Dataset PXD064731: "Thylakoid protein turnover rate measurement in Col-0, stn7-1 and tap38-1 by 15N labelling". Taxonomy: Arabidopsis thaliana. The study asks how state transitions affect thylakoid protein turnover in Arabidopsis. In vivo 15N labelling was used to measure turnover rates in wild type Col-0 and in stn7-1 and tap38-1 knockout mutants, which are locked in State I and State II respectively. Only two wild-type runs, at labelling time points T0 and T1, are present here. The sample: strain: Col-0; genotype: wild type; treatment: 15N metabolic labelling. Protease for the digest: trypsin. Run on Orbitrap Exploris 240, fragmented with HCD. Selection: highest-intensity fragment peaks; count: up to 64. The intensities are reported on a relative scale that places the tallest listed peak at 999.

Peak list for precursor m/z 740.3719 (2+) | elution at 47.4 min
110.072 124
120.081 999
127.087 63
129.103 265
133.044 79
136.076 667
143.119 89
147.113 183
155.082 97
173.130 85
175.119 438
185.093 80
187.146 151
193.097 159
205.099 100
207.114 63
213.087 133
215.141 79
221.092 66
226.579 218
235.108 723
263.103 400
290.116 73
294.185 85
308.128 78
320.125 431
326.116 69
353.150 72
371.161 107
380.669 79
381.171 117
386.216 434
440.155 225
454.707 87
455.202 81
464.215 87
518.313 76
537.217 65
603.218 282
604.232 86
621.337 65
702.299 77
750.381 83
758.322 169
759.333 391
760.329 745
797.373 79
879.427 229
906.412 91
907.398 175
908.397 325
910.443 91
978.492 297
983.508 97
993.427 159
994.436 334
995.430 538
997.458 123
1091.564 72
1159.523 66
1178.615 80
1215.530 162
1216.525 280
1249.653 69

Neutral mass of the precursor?
1478.729 Da, the result of (m/z minus 1.00728) times 2.

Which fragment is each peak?
175.119 y_1 | 621.337 y_5 | 750.381 y_6 | 879.427 y_7 | 978.492 y_8 | 1091.564 y_9 | 1178.615 y_10 | 1249.653 y_11 | 213.087 b_2-H2O | 371.161 b_4-H2O | 120.081 imm. F

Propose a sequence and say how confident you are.
ETASIVEEGEFLR - confident

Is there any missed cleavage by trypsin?
No.

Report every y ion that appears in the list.
y1, y5, y6, y7, y8, y9, y10 and y11.